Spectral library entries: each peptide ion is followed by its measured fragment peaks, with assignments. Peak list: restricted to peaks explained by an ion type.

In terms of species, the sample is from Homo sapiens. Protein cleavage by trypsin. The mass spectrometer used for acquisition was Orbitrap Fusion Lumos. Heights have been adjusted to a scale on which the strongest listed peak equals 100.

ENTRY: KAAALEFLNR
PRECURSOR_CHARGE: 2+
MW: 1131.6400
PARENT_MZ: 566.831
mass	INTENSITY %	Annotation
120.081	100	Imm-F
175.120	89	y1
678.356	28	y5
791.452	20	y6
862.481	23	y7
933.529	50	y8
1004.557	44	y9
Confidence: high